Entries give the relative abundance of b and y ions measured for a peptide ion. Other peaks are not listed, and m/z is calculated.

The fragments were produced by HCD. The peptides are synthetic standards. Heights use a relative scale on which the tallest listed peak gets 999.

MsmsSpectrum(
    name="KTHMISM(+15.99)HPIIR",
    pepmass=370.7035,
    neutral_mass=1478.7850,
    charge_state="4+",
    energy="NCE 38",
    mz_values=np.array([175.119,184.108,230.150,249.674,288.203,318.203,367.209,391.721,401.287,435.237,491.779,498.340,635.399,869.466]),
    intensity_values=np.array([328,10,10,171,276,86,53,7,423,20,6,999,118,12]),
    assignment=["y1","b3^2+","b2","y4^2+","y2","y5^2+","b3","y6^2+","y3","y7^2+","y8^2+","y4","y5","y7"]
)

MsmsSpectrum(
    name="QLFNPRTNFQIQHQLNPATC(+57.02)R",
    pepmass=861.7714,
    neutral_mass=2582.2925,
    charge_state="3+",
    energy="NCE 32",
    mz_values=np.array([175.119,242.150,389.218,436.197,548.769,604.287,623.820,669.341,718.330,812.921,831.414,876.950,933.492,959.473,971.506,990.514,1041.026,1096.532,1098.048,1118.574,1171.582,1224.590,1246.633,1359.717,1487.775]),
    intensity_values=np.array([508,254,101,117,283,999,127,64,695,145,751,116,69,787,103,114,96,577,59,130,206,238,289,167,308]),
    assignment=["y1","b2","b3","y3","y9^2+","y5","b10^2+","y11^2+","y6","b13^2+","y7","b14^2+","b15^2+","y8","b8","b16^2+","y17^2+","y9","y18^2+","b9","y19^2+","y10","b10","b11","b12"]
)

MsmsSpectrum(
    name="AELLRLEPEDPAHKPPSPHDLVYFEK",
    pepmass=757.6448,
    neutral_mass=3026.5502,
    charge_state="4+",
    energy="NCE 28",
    mz_values=np.array([147.113,201.087,276.155,314.171,423.224,525.766,565.295,566.305,574.293,586.287,588.974,621.325,632.333,659.667,666.335,685.356,705.704,714.862,735.032,736.381,744.047,778.909,781.741,798.440,800.428,814.764,825.483,847.438,869.118,882.957,913.467,918.141,931.483,943.164,961.156,1050.526,1051.578,1166.605,1334.695,1428.716]),
    intensity_values=np.array([148,81,66,37,32,24,142,35,153,85,34,999,19,167,41,53,163,500,154,100,100,128,85,67,239,134,173,94,70,34,148,59,92,46,61,44,119,553,64,50]),
    assignment=["y1","b2","y2","b3","y3","y8^2+","y14^3+","b15^3+","y9^2+","y4","y15^3+","y16^3+","b11^2+","y17^3+","y11^2+","y5","b19^3+","y12^2+","y19^3+","b13^2+","b20^3+","y13^2+","b21^3+","y6","b14^2+","b22^3+","b7","y14^2+","b23^3+","y15^2+","y7","b24^3+","y16^2+","y24^3+","b25^3+","y8","b9","b10","b12","y12"]
)

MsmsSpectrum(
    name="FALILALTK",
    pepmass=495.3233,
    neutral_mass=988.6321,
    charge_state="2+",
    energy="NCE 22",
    mz_values=np.array([147.113,219.113,248.160,332.197,361.245,386.271,421.789,432.282,445.281,545.366,558.365,629.402,658.450,742.486,771.534,842.571]),
    intensity_values=np.array([35,672,40,255,31,175,6,122,113,451,23,24,498,7,999,181]),
    assignment=["y1","b2","y2","b3","y3","y7^2+","y8^2+","y4","b4","y5","b5","b6","y6","b7","y7","y8"]
)

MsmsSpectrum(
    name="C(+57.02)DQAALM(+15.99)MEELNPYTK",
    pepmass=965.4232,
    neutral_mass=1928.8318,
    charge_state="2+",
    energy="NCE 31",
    mz_values=np.array([248.160,276.065,404.123,475.161,508.277,546.198,622.320,735.404,864.446,993.489,1124.529,1271.565,1384.649,1455.686]),
    intensity_values=np.array([188,273,444,285,999,91,314,120,132,122,325,274,249,248]),
    assignment=["y2","b2","b3","b4","y4","b5","y5","y6","y7","y8","y9","y10","y11","y12"]
)

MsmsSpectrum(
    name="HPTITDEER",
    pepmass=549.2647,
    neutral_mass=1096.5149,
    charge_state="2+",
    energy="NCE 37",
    mz_values=np.array([175.119,235.119,304.162,336.167,433.204,480.735,548.231,550.298,649.279,665.325,762.363,794.368,863.411,923.411,960.463]),
    intensity_values=np.array([177,999,211,10,205,67,54,3,207,8,254,7,408,4,514]),
    assignment=["y1","b2","y2","b3","y3","y8^2+","y4","b5","y5","b6","y6","b7","y7","b8","y8"]
)

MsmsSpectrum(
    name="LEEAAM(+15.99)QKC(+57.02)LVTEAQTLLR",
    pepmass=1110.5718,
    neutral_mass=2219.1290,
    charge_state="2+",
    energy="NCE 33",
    mz_values=np.array([175.119,243.134,288.203,372.177,401.287,443.214,502.335,514.251,630.393,661.286,701.430,716.403,780.432,789.345,830.473,853.950,889.469,917.440,924.987,931.521,989.508,1030.589,1054.030,1077.470,1143.673,1190.554,1289.623,1303.704,1431.799,1559.857]),
    intensity_values=np.array([216,194,97,138,74,119,108,156,112,74,351,61,66,36,188,213,176,66,195,795,224,492,66,66,395,67,73,999,364,191]),
    assignment=["y1","b2","y2","b3","y3","b4","y4","b5","y5","b6","y6","y12^2+","y13^2+","b7","y7","y14^2+","y15^2+","b8","y16^2+","y8","y17^2+","y9","y18^2+","b9","y10","b10","b11","y11","y12","y13"]
)

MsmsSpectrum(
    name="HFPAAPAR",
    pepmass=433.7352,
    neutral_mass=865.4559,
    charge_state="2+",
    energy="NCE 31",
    mz_values=np.array([175.119,285.135,291.672,343.209,365.206,485.283,524.262,582.336,729.404]),
    intensity_values=np.array([97,414,64,22,21,37,22,999,109]),
    assignment=["y1","b2","y6^2+","y3","y7^2+","y5","b5","y6","y7"]
)